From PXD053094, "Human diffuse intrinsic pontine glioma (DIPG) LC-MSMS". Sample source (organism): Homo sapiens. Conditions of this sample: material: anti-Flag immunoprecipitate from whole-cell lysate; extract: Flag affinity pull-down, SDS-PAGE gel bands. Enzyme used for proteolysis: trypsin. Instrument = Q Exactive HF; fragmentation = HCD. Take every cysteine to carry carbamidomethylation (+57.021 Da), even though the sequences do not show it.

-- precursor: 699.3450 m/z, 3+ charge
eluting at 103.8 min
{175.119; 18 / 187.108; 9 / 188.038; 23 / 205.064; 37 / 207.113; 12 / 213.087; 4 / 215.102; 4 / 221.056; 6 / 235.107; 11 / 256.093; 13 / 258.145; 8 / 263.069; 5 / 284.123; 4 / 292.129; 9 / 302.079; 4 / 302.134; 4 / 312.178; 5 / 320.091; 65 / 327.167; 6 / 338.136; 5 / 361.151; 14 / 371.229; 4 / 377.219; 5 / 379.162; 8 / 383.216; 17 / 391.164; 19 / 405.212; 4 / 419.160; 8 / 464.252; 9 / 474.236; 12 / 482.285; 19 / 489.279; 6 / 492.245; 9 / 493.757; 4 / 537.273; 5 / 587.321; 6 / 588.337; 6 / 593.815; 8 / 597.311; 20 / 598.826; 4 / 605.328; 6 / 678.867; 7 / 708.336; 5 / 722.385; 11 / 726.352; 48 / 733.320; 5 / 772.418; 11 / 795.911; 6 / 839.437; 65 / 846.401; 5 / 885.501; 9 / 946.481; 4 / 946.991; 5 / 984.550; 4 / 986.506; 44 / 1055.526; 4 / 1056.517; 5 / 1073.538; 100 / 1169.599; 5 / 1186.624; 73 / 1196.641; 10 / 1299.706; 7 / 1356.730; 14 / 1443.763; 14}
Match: GM[Oxidation]DVSFSGILSFIEDVAHR
How sure: firm
Modifications: oxidation on M2 | Elemental formula: C92H142N24O30S | Error: +4.2 ppm | Cleavages seen: 17 of 18 | From protein: tRNA N6-adenosine threonylcarbamoyltransferase (OSGEP, Q9NPF4) | Observed mass: 2095.013 Da | Residues the ladder does not order: G1-M2
Identified fragments: 175.119: y1; 312.178: y2; 383.216: y3; 482.285: y4; 597.311: y5; 726.352: y6; 839.437: y7; 986.506: y8; 493.757: y8++; 1073.538: y9; 537.273: y9++; 1186.624: y10; 593.815: y10++; 1299.706: y11; 1356.730: y12; 678.867: y12++; 1443.763: y13; 722.385: y13++; 795.911: y14++; 946.481: y17++; 205.064: b2; 320.091: b3; 419.160: b4; 708.336: y6-H2O; 1055.526: y9-H2O; 1056.517: y9-NH3; 1169.599: y10-NH3; 256.093: b3-CH4SO; 302.079: b3-H2O; 733.320: b8-CH4SO; 846.401: b9-CH4SO; 391.164: a4; 187.108: int. VS; 207.113: int. SF-CO; 215.102: int. DV; 235.107: int. SF; 258.145: int. SGI; 263.069: int. M[Oxidation]D; 284.123: int. DVS-H2O; 292.129: int. FSG; 302.134: int. DVS; 371.229: int. SGIL; 379.162: int. SFSG; 405.212: int. FSGI; 946.991: y17++ 13C